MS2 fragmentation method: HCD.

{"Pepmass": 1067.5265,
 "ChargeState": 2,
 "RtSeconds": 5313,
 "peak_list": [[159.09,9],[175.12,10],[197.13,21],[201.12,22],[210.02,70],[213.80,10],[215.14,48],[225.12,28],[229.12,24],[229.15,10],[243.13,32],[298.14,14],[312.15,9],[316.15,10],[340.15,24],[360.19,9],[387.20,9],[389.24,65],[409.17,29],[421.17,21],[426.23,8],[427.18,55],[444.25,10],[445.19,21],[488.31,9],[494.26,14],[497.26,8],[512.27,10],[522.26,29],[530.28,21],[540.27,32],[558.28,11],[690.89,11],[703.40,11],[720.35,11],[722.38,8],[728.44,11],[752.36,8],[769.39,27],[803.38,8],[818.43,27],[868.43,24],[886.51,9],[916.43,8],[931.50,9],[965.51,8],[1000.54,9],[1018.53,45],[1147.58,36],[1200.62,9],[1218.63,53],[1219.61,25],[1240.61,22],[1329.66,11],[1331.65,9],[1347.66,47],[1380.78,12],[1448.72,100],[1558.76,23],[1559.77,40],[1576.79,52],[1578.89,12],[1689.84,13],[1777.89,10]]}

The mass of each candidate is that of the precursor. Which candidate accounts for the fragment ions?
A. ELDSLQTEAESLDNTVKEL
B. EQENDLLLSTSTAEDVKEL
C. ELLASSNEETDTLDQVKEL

Chosen: A (ELDSLQTEAESLDNTVKEL).

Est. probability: 0.99
Fragment annotation: internal-SL 201.12, a2 215.14, b2-H2O 225.12, internal-LD 229.12, b2 243.13, internal-LDS-H2O 298.14, internal-LDS 316.15, b3-H2O 340.15, y3 389.24, b4-H2O 427.18, b4 445.19, y4 488.31, a5 530.28, b5-H2O 540.27, b5 558.28, y6 703.40, y7 818.43, b8 916.43, y8 931.50, y9-H2O 1000.54, y9 1018.53, y10 1147.58, y11-H2O 1200.62, y11 1218.63, y12-H2O 1329.66, y12 1347.66, y13 1448.72, y14-H2O 1558.76, y14-NH3 1559.77, y14 1576.79, y15 1689.84